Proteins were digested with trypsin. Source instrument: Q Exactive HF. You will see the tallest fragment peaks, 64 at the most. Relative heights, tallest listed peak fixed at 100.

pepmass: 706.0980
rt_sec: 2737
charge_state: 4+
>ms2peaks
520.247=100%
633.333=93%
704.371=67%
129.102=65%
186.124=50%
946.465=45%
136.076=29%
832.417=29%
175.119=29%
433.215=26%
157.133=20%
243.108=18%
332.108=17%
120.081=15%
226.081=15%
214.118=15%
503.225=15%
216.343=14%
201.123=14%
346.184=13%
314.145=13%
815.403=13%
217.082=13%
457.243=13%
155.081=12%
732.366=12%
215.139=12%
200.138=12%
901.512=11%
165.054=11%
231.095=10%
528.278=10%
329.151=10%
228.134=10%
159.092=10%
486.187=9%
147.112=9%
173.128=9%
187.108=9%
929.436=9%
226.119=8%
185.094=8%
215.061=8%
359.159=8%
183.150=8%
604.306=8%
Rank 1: NVKDFGAKGDGVTDDTAAINQAISSGNR
How sure: strong
PTMs: none | Formula: C116H189N37O45 | Mass error: -0.3 ppm | Intensity explained: 70% | Neutral mass: 2820.363 Da | Order not fixed by the main ion series: N1-V2, K3-D4, G6-A7, K8-I19, G26-N27
Fragment matches: 520.247 y5+; 633.333 y6+; 704.371 y7+; 186.124 a2+; 946.465 y9+; 832.417 y8+; 175.119 y1+; 433.215 y4+; 243.108 NQ internal; 332.108 TDD internal; 120.081 immonium F; 214.118 b2+; 503.225 y5-NH3+; 201.123 VT internal; 346.184 y3+; 314.145 NQA internal; 815.403 y8-NH3+; 217.082 TD internal; 457.243 b4+; 732.366 b7+; 200.138 AK internal; 329.151 y3-NH3+; 228.134 IN internal; 173.128 VT-CO internal; 929.436 y9-NH3+; 604.306 b5+